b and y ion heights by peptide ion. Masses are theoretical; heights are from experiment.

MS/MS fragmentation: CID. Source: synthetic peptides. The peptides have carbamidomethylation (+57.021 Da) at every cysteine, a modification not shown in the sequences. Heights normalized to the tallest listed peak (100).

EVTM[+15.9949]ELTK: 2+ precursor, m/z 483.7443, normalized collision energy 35
[147.113,15] y1
[229.118,7] b2
[248.160,48] y2
[319.165,1] y5^2
[330.166,1] b3
[361.245,17] y3
[369.689,100] y6^2
[419.223,1] y7^2
[490.287,45] y4
[606.244,1] b5
[637.323,24] y5
[719.328,3] b6
[738.370,48] y6
[820.376,3] b7
[837.439,1] y7

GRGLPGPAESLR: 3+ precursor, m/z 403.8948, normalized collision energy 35
[136.079,1] b3^2
[175.119,2] y1
[188.121,1] y3^2
[214.130,1] b2
[241.148,6] b5^2
[252.642,1] y4^2
[269.658,11] b6^2
[288.161,3] y5^2
[288.203,3] y2
[318.185,40] b7^2
[336.687,96] y6^2
[353.703,100] b8^2
[365.198,1] y7^2
[375.235,23] y3
[384.235,16] b4
[413.725,29] y8^2
[418.225,33] b9^2
[461.741,6] b10^2
[481.288,1] b5
[504.278,55] y4
[518.283,2] b11^2
[538.310,51] b6
[575.315,26] y5
[635.362,1] b7
[672.367,6] y6
[706.399,3] b8
[729.389,4] y7
[826.442,1] y8
[835.442,1] b9
[922.474,1] b10

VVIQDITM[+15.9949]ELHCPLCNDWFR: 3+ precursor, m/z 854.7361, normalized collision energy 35
[312.150,4] y4^2
[312.228,4] b3
[322.187,1] y2
[369.172,1] y5^2
[440.287,3] b4
[508.267,4] y3
[554.256,3] y8^2
[555.314,4] b5
[623.294,5] y4
[634.271,7] y9^2
[648.337,4] b11^2
[668.398,6] b6
[702.800,27] y10^2
[728.352,6] b12^2
[737.337,7] y5
[759.342,15] y11^2
[769.445,4] b7
[823.864,16] y12^2
[833.421,23] b14^2
[897.367,25] y6
[897.381,25] y13^2
[913.436,3] b15^2
[916.481,4] b8
[947.905,53] y14^2
[970.457,2] b16^2
[1004.447,36] y15^2
[1010.451,4] y7
[1027.971,3] b17^2
[1045.523,5] b9
[1061.961,100] y16^2
[1107.504,9] y8
[1121.010,4] b18^2
[1158.608,7] b10
[1194.545,2] b19^2
[1232.066,3] y19^2
[1267.535,5] y9
[1295.666,3] b11
[1404.594,1] y10
[1455.697,1] b12
[1552.750,1] b13
[1665.834,1] b14

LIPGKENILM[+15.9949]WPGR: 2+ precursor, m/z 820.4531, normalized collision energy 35
[324.228,1] b3
[329.193,2] y3
[381.250,1] b4
[433.261,1] b8^2
[489.803,1] b9^2
[509.345,1] b5
[515.273,3] y4
[563.320,1] b10^2
[566.284,1] y9^2
[630.332,1] y10^2
[638.387,1] b6
[656.360,1] b11^2
[658.843,1] y11^2
[662.308,2] y5
[707.369,100] y12^2
[752.430,2] b7
[763.911,1] y13^2
[775.392,4] y6
[865.514,1] b8
[888.476,1] y7
[978.598,1] b9
[1002.519,2] y8
[1125.634,1] b10
[1131.562,2] y9
[1259.656,1] y10
[1311.713,1] b11
[1316.678,1] y11
[1408.766,1] b12
[1413.731,2] y12
[1465.787,1] b13
[1526.815,1] y13

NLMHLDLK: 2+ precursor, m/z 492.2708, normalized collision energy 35
[147.113,2] y1
[228.134,8] b2
[244.658,1] y4^2
[260.197,61] y2
[313.187,1] y5^2
[359.175,6] b3
[362.676,1] b6^2
[375.224,4] y3
[378.707,4] y6^2
[419.218,1] b7^2
[435.249,6] y7^2
[488.308,1] y4
[496.234,1] b4
[609.318,4] b5
[625.367,19] y5
[724.345,100] b6
[756.407,43] y6
[837.429,6] b7
[869.491,1] y7

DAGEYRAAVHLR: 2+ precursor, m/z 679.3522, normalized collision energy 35
[244.093,1] b3
[288.203,2] y2
[373.135,1] b4
[382.172,1] b7^2
[411.756,1] y7^2
[425.262,4] y3
[467.225,1] b9^2
[493.288,43] y8^2
[524.330,3] y4
[535.754,9] b10^2
[536.199,9] b5
[557.809,3] y9^2
[586.320,4] y10^2
[592.296,5] b11^2
[595.367,5] y5
[621.839,100] y11^2
[666.405,11] y6
[692.300,2] b6
[763.337,1] b7
[822.506,1] y7
[834.374,2] b8
[933.442,8] b9
[985.569,1] y8
[1070.501,5] b10
[1114.612,1] y9
[1183.585,8] b11

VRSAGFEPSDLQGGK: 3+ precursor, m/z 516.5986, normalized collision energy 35
[147.113,1] y1
[172.108,1] b3^2
[195.111,1] y4^2
[204.134,1] y2
[236.137,1] b5^2
[251.653,1] y5^2
[256.177,1] b2
[261.156,5] y3
[309.672,4] b6^2
[343.209,1] b3
[374.193,56] b7^2
[389.214,2] y4
[401.209,100] y8^2
[414.246,1] b4
[466.235,6] b9^2
[471.267,2] b5
[502.298,3] y5
[523.749,1] b10^2
[539.264,1] y10^2
[580.291,2] b11^2
[603.293,1] y12^2
[617.325,3] y6
[618.336,8] b6
[644.320,13] b12^2
[672.831,1] b13^2
[701.341,1] b14^2
[704.357,3] y7
[724.860,13] y14^2
[747.378,44] b7
[801.410,34] y8
[930.453,1] y9
[931.463,1] b9
[1046.490,1] b10

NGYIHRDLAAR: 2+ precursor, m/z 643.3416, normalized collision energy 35
[246.156,3] y2
[273.156,1] y5^2
[293.143,1] b5^2
[317.193,4] y3
[335.135,18] b3
[351.206,1] y6^2
[371.193,2] b6^2
[419.736,6] y7^2
[428.707,5] b7^2
[430.277,100] y4
[448.219,2] b4
[476.278,7] y8^2
[485.249,6] b8^2
[520.767,13] b9^2
[545.304,18] y5
[556.286,11] b10^2
[557.809,10] y9^2
[586.320,16] y10^2
[701.405,2] y6
[741.379,8] b6
[838.464,5] y7
[856.406,98] b7
[951.548,2] y8
[969.490,4] b8
[1040.527,7] b9
[1111.564,31] b10
[1114.612,1] y9
[1171.633,1] y10